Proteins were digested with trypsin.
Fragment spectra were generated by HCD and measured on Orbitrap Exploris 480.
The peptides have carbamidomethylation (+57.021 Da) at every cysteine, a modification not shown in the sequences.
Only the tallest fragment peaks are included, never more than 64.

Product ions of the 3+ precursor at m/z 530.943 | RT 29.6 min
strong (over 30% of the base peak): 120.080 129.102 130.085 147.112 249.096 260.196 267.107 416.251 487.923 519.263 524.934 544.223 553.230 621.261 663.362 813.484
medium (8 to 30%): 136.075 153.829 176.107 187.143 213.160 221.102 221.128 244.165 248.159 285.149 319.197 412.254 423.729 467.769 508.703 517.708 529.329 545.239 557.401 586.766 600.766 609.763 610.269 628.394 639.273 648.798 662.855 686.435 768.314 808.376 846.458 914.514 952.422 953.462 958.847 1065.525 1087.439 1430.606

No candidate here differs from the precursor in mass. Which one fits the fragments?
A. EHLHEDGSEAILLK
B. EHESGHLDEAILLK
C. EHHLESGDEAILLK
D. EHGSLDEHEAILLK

D.

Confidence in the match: 0.99
Matched peaks: [(147.112, "y1 +K"), (260.196, "y2 +L"), (187.143, "y3++ +L"), (557.401, "y5 +AI"), (686.435, "y6 +E"), (412.254, "y7++ +H"), (662.855, "y12++"), (487.923, "y13+++ +H"), (267.107, "b2 +EH"), (639.273, "b6"), (768.314, "b7 +E"), (517.708, "b9++ +HE"), (553.230, "b10++ +A"), (609.763, "b11++ +I"), (129.102, "y1-H2O"), (130.085, "y1-NH3"), (467.769, "y8-H2O++"), (249.096, "b2-H2O"), (621.261, "b6-H2O"), (508.703, "b9-H2O++"), (1087.439, "b10-H2O"), (544.223, "b10-H2O++"), (600.766, "b11-H2O++"), (524.934, "prec-H2O+++")]